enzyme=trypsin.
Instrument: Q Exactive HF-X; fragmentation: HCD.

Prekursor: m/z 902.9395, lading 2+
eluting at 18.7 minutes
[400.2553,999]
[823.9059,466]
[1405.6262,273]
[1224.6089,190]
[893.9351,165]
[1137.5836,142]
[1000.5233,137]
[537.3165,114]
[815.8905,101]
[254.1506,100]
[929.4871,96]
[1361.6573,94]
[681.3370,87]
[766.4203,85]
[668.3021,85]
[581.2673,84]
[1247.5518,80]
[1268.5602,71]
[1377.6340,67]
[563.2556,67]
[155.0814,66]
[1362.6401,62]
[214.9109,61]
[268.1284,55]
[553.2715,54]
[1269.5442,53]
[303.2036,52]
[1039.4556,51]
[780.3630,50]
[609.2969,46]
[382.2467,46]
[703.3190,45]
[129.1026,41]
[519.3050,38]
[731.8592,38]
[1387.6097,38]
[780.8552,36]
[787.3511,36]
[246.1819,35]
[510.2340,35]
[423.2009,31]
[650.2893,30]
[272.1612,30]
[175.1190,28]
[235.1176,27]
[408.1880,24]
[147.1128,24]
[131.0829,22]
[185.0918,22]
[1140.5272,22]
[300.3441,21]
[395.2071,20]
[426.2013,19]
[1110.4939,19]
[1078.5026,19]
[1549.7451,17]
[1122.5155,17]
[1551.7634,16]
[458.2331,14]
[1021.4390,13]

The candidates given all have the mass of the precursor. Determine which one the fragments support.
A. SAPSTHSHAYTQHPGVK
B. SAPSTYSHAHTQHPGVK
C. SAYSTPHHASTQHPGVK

A: SAPSTHSHAYTQHPGVK. Count of matched b and y ions: 23 for A, 17 for B and 13 for C.

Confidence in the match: very high
Matched peaks: y1-18 at 129.1026, a2 at 131.0829, y1 at 147.1128, internal PG at 155.0814, internal PS at 185.0918, internal HP at 235.1176, y2 at 246.1819, internal PGV at 254.1506, y3 at 303.2036, y4-18 at 382.2467, y4 at 400.2553, internal PSTH at 423.2009, b5-18 at 426.2013, internal PSTHS at 510.2340, y5 at 537.3165, a6 at 553.2715, b6-18 at 563.2556, b6 at 581.2673, b7-18 at 650.2893, b7 at 668.3021, y12^2 at 681.3370, b13^2 at 703.3190, y13^2 at 731.8592, y7 at 766.4203, b15^2 at 780.3630, b8-18 at 787.3511, y15^2 at 823.9059, precursor-18^2 at 893.9351, y8 at 929.4871, y9 at 1000.5233, b10-18 at 1021.4390, b10 at 1039.4556, b11-18 at 1122.5155, y10 at 1137.5836, b11 at 1140.5272, y11 at 1224.6089, b12 at 1268.5602, y12 at 1361.6573, a13 at 1377.6340, b13-18 at 1387.6097, b13 at 1405.6262, y14 at 1549.7451